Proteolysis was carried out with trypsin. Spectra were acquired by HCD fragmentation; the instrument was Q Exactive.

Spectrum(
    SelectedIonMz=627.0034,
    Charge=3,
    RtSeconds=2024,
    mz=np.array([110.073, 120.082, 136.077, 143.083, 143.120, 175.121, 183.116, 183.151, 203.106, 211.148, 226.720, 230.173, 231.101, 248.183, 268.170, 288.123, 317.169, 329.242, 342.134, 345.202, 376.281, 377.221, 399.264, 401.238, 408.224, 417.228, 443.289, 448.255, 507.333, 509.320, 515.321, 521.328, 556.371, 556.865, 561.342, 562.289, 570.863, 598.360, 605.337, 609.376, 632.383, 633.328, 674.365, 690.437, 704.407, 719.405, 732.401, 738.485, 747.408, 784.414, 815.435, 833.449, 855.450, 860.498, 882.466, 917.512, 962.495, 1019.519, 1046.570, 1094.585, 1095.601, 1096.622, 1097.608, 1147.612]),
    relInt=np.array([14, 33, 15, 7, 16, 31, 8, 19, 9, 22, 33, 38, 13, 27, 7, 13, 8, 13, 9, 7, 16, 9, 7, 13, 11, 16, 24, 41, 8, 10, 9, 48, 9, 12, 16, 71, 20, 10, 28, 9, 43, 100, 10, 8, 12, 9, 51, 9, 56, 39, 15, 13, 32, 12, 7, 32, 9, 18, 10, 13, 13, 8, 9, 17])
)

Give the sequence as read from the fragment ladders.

Precursor neutral mass is 1877.988 Da (m/z 627.0034, charge state 3+).

y ions, from the C-terminus, starting at water plus a proton (19.018):
y1 175.121: +156.103 = R
y3 377.221: +202.100 = a mass that would fit T + T
y5 561.342: +184.121 = a gap that fits A + L/I (order open)
y6 632.383: +71.041 = A
y7 747.408: +115.025 = D
y8 860.498: +113.090 = L/I
y9 917.512: +57.014 = G
y10 1046.570: +129.058 = E
y11 1147.612: +101.042 = T
MH+ - last y ion: 731.38 = residues left unassigned

Take a proton (1.007) as the start and read the b series from the N-terminus:
b2 448.255: +447.248 = a gap that fits A + M(+15.99), or M + S, after taking off the terminal +229.16 (order open)
b3 562.289: +114.034 = N
b4 633.328: +71.039 = A
b5 732.401: +99.073 = V
b6 833.449: +101.048 = T
b7 962.495: +129.046 = E
b8 1019.519: +57.024 = G

So far the sequence reads {447.248}NAVTEGLDA{184.121}{202.100}R, with masses in place of the unread parts. Mass does not tell L from I, so L stands for either.

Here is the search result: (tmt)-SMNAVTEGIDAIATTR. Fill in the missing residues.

- (tmt)-SM: calculated 447.235, observed 447.248
- IA: calculated 184.121, observed 184.121
- TT: calculated 202.095, observed 202.100
The peptide's calculated mass is 1877.972 Da.

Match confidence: confident, 99%
Annotated peaks: 175.121 [y1], 203.106 [int(TT)], 230.173 [cleaved tag], 231.101 [int(TE)], 288.123 [int(TEG)], 377.221 [y3], 448.255 [b2], 561.342 [y5], 562.289 [b3], 605.337 [a4], 632.383 [y6], 633.328 [b4], 704.407 [a5], 732.401 [b5], 747.408 [y7], 815.435 [b6-H2O], 833.449 [b6], 860.498 [y8], 917.512 [y9], 962.495 [b7], 1019.519 [b8], 1046.570 [y10], 1147.612 [y11]